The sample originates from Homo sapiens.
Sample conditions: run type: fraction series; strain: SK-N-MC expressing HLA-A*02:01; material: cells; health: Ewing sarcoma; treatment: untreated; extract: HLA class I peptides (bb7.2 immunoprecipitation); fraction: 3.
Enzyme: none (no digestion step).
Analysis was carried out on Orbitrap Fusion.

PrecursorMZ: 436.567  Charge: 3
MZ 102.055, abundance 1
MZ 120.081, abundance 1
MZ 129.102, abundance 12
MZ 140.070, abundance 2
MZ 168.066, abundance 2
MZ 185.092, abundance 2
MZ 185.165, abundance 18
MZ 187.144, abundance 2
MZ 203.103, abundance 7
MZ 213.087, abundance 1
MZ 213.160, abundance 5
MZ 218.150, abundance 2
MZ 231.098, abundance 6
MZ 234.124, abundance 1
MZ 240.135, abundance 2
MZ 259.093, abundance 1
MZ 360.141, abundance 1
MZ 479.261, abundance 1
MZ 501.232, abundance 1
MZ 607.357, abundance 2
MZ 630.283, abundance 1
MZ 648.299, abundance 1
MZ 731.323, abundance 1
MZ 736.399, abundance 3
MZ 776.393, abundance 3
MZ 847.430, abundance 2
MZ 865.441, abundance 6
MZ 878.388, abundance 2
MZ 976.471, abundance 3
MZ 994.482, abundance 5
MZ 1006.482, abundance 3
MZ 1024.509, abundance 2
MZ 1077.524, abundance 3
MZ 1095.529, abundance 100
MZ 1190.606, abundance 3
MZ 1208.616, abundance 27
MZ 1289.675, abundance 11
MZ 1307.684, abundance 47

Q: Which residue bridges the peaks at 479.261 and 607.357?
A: The gap comes to 128.096. The residue that fits is lysine (K), residue mass 128.095.

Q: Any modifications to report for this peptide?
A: None to report.

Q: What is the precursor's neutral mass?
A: 1306.679 Da, i.e. (m/z − 1.00728) × 3.

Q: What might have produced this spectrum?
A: VITEEEKNFKA, probability 0.99

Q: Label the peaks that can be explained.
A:
- immonium E, 102.055
- immonium F, 120.081
- a2, 185.165
- internal TE-CO, 203.103
- internal TE-H2O, 213.087
- b2, 213.160
- y2, 218.150
- internal TE, 231.098
- y4^2, 240.135
- internal EE, 259.093
- internal TEE, 360.141
- y4, 479.261
- internal EEKN, 501.232
- y5, 607.357
- y6, 736.399
- y7-H2O, 847.430
- y7, 865.441
- y8-H2O, 976.471
- y8, 994.482
- y9-H2O, 1077.524
- y9, 1095.529
- y10-H2O, 1190.606
- y10, 1208.616
- parent, 1307.684

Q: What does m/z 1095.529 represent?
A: The signal at m/z 1095.529 corresponds to y9, namely the last 9 residues (TEEEKNFKA), charge 1+.

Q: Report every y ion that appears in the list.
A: y2, y4, y5, y6, y7, y8, y9 and y10.

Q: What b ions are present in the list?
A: b2.

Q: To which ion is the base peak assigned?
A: m/z 1095.529 is labelled y9, which refers to the last 9 residues (TEEEKNFKA), charge 1+.